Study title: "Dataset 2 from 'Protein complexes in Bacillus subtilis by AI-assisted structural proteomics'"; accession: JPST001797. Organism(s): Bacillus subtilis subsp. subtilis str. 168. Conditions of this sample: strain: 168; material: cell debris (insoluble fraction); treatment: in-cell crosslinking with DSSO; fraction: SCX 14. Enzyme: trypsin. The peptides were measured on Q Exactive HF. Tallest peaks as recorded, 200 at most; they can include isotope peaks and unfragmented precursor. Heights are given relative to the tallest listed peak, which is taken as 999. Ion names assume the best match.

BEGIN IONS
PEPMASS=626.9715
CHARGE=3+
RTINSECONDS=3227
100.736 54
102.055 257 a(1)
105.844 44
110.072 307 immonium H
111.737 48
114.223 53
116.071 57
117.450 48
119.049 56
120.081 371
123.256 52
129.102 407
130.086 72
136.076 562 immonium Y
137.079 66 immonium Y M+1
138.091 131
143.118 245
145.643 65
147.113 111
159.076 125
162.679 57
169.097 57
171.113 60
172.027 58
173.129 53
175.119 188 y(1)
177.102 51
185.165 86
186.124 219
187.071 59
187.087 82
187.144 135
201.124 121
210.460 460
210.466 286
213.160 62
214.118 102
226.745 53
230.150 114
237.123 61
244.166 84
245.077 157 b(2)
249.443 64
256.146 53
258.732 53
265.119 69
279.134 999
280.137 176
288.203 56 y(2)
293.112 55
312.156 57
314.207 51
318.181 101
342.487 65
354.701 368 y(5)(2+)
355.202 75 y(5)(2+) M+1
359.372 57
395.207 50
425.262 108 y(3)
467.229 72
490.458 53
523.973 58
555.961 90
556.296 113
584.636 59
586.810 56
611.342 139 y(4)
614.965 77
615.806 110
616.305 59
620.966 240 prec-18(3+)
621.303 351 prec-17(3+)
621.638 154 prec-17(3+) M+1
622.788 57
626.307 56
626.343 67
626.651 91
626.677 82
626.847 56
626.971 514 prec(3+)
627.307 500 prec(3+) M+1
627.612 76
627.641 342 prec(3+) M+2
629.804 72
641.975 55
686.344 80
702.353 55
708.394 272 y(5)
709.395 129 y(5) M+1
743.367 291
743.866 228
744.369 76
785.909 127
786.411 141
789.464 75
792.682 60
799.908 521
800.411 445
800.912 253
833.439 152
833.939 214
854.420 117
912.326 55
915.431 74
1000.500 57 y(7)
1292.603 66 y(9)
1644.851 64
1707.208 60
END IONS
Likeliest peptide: EDITKYEYEPWHLR
Confidence: near certain, 99%
PTMs: none
Chemical formula: C87H123N21O26
Monoisotopic mass: 1877.8948 Da
Matched intensity: 32%
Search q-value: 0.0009
From protein: Putative carboxypeptidase YodJ (yodJ, O34866)
Protein positions: 233-246
Species: Bacillus subtilis
Stretches of unproven order: E1-D2, I3-K5, Y6-E7, Y8-E9